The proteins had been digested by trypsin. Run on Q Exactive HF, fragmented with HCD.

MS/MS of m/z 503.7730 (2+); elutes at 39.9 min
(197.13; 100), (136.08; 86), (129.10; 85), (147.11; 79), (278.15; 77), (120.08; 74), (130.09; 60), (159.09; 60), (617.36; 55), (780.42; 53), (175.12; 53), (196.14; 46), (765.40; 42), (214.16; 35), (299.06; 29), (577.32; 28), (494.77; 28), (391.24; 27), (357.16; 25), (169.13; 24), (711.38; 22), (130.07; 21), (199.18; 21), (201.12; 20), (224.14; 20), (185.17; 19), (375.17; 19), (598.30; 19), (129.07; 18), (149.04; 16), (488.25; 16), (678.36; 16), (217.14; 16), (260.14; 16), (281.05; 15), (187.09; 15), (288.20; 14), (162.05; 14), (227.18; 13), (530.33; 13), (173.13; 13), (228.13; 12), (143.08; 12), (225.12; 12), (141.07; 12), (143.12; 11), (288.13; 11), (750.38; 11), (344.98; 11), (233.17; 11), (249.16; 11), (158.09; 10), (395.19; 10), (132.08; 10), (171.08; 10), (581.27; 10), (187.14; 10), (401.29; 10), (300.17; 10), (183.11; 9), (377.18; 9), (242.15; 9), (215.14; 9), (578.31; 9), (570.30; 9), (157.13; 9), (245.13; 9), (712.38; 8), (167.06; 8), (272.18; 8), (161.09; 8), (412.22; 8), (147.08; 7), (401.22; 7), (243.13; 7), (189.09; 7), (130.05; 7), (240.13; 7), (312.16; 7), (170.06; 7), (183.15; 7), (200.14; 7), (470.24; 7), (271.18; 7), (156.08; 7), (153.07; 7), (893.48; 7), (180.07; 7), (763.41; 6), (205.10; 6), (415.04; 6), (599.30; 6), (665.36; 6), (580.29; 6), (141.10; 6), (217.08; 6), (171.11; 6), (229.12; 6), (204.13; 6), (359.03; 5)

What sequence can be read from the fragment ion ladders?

From precursor m/z 503.7730 and charge 2+, the neutral mass comes to 1005.531 Da.

y ions read from the C-terminal end; the starting point is water plus a proton (19.018):
y1 147.11: +128.09 = K
y2 278.15: +131.04 = M
y3 391.24: +113.09 = L/I
y4 577.32: +186.08 = W
y5 678.36: +101.04 = T
y6 765.40: +87.04 = S
Intact peptide (MH+) less the final y ion: 241.14 = perhaps L/I + Q (order unknown)

The steps fix (241.14 Da)STWLMK, where a mass stands for residues that they leave open. L stands for leucine or isoleucine, which have the same mass.

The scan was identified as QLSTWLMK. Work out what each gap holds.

- QL: calculated 241.143, observed 241.14
The peptide's calculated mass is 1005.532 Da.

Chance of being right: 0.99
Peak annotations:
129.10 y1-H2O
130.09 y1-NH3
147.11 y1
159.09 imm. W
214.16 a2
224.14 b2-H2O
225.12 b2-NH3
242.15 b2
260.14 y2-H2O
278.15 y2
312.16 b3-NH3
357.16 internal STW-H2O
375.17 internal STW
391.24 y3
401.22 internal TWL
412.22 b4-H2O
488.25 internal LSTW
494.77 precursor-H2O++
577.32 y4
598.30 b5-H2O
678.36 y5
711.38 b6-H2O
765.40 y6